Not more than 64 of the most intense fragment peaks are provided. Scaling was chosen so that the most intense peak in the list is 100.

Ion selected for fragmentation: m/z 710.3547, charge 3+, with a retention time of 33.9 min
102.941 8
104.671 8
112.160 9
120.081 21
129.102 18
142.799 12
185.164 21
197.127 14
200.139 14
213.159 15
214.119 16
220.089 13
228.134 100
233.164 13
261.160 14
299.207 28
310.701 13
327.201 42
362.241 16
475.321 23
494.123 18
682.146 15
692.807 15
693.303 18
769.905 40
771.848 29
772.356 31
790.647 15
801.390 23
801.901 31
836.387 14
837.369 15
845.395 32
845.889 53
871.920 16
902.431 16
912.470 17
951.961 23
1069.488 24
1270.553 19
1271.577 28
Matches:
#1 GGLVLFSANSNSSC[Carbamidomethyl]MELSKK | probable, 90%
PTMs: carbamidomethylation on C14
Molecular formula: C89H149N25O31S2
Error: +6.1 ppm
Bonds covered: 9 of 19
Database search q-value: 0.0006
Source protein: Phosphoribosyl pyrophosphate synthase-associated protein 2 (PRPSAP2, O60256)
Protein positions: 18-37
Order not shown by the fragments: G1-L3, S7-A8, S10-N11, S12-E16, S18-K20
Matched peaks:
102.941 8 unassigned
104.671 8 unassigned
112.160 9 unassigned
120.081 21 imm. F
129.102 18 y1-H2O
142.799 12 unassigned
185.164 21 unassigned
197.127 14 unassigned
200.139 14 a3
213.159 15 unassigned
214.119 16 unassigned
220.089 13 unassigned
228.134 100 b3
233.164 13 unassigned
261.160 14 unassigned
299.207 28 a4
310.701 13 unassigned
327.201 42 b4
362.241 16 y3
475.321 23 y4
494.123 18 unassigned
682.146 15 unassigned
692.807 15 y12 2+
693.303 18 y12 2+ isotope
769.905 40 unassigned
771.848 29 y14 2+
772.356 31 y14 2+ isotope
790.647 15 unassigned
801.390 23 unassigned
801.901 31 unassigned
836.387 14 y15-H2O 2+
837.369 15 unassigned
845.395 32 y15 2+
845.889 53 unassigned
871.920 16 unassigned
902.431 16 unassigned
912.470 17 unassigned
951.961 23 unassigned
1069.488 24 y9
1270.553 19 y11
1271.577 28 unassigned

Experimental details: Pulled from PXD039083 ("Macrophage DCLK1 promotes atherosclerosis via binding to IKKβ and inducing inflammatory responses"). Species: Homo sapiens. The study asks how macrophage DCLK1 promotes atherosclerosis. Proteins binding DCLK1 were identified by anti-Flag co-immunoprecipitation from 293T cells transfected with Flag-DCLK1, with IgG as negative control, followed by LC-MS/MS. Experimental condition: strain: HEK293T; material: cell lysate immunoprecipitate; genotype: Flag-DCLK1 overexpression; extract: co-immunoprecipitation. Protein cleavage by trypsin. Fragmentation: HCD; instrument: Q Exactive Plus.